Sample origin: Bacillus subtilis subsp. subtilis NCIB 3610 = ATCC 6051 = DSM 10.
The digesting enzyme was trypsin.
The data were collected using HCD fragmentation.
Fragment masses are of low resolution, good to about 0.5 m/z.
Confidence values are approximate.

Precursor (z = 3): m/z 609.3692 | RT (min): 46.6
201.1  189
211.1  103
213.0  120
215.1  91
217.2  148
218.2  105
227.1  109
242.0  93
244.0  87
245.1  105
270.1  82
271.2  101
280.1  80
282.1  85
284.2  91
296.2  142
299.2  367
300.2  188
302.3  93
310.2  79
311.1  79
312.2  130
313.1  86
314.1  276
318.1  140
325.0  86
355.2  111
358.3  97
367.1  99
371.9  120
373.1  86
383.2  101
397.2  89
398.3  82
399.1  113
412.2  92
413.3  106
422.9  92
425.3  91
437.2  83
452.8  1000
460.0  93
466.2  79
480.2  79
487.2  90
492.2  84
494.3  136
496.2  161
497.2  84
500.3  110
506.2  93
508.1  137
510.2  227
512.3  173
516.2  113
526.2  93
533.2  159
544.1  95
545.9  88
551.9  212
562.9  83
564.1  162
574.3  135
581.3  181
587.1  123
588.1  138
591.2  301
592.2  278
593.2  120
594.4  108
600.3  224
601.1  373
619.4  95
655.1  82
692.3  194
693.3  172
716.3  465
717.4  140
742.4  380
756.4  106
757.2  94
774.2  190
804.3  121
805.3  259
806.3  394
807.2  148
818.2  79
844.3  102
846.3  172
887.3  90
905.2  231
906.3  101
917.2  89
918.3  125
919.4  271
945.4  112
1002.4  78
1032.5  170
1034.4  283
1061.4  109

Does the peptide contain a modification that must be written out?
No, none to report.

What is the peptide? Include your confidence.
1. KGNVIPFILKPITTER (95%)

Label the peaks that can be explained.
716.3: y6, 591.2: b6-H2O, 512.3: b5, 717.4: y6 isotope, 494.3: b5-H2O, 399.1: b4, 756.4: b7, 844.3: y7, 619.4: y5, 506.2: y4, 310.2: y5^2+